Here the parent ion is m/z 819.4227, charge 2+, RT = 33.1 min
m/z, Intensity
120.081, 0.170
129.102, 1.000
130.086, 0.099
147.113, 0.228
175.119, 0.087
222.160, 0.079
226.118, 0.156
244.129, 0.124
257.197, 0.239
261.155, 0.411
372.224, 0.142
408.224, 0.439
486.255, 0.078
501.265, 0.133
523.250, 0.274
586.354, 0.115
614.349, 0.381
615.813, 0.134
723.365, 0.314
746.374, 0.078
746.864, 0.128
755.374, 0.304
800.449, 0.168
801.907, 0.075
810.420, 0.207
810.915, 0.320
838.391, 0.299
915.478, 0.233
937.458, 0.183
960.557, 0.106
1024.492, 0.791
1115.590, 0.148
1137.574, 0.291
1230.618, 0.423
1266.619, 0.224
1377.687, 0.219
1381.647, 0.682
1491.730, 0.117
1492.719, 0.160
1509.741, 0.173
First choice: KKDEISVDSLDFNK
Estimated probability: 0.99
Modifications: none
Chemical formula: C71H116N18O26
Calculated monoisotopic mass: 1636.8308 Da
Precursor mass error: +0.0 ppm
Intensity explained: 95%
Bonds covered: 12 of 13
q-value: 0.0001
Protein match: Serine/threonine-protein phosphatase 2A 55 kDa regulatory subunit B alpha isoform (PPP2R2A, P63151)
Residues: 404-417
Observed mass: 1636.831 Da
Identified fragments: {"120.081": "imm F", "129.102": "y1-H2O", "130.086": "y1-NH3", "147.113": "y1", "244.129": "y2-NH3", "257.197": "b2", "261.155": "y2", "372.224": "b3", "408.224": "y3", "486.255": "int. KDEI", "501.265": "b4", "523.250": "y4", "586.354": "a5", "614.349": "b5", "615.813": "b11^2+", "723.365": "y6", "746.374": "b13^2+", "746.864": "y13-NH3^2+", "755.374": "y13^2+", "800.449": "b7", "810.420": "precursor-H2O^2+", "810.915": "precursor-NH3^2+", "838.391": "y7", "915.478": "b8", "937.458": "y8", "1024.492": "y9", "1115.590": "b10", "1137.574": "y10", "1230.618": "b11", "1266.619": "y11", "1377.687": "b12", "1381.647": "y12", "1491.730": "b13", "1492.719": "y13-NH3", "1509.741": "y13"}

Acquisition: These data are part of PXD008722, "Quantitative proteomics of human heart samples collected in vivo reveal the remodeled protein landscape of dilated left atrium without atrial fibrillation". Sample source (organism): Homo sapiens. Experimental condition: material: right atrium biopsy; clinical group: mitral valve regurgitation; fraction: 4. The digest was prepared with trypsin. MS instrument: Q Exactive | fragmentation: HCD.